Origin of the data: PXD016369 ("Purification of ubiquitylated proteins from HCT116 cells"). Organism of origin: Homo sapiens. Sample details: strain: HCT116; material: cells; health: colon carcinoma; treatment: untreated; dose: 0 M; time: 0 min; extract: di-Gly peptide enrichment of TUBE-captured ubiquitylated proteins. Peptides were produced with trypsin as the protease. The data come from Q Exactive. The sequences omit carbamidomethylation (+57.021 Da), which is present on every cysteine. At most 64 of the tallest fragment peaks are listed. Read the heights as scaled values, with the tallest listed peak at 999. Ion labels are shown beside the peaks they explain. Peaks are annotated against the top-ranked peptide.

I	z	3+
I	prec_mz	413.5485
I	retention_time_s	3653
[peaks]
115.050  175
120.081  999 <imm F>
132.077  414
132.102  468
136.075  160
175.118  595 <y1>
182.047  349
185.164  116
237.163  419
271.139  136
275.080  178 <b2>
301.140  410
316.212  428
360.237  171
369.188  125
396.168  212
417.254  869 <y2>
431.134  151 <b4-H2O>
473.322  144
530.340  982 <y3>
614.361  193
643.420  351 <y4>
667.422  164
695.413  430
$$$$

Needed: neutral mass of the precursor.
With 1.00728 as the proton mass, (m/z − 1.00728) × 3 = 1237.624 Da.

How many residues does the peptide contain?
Residues: 9.

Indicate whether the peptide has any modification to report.
Yep: a diglycine remnant of ubiquitin on K8.

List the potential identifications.
NCSSFLIK[GG]R 0.99

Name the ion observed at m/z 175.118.
Ion y1 is the peak at m/z 175.118: the last residue (R), charge 1+.

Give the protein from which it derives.
Large ribosomal subunit protein eL28 (RPL28, P46779), residues 12 to 20.

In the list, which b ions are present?
b2.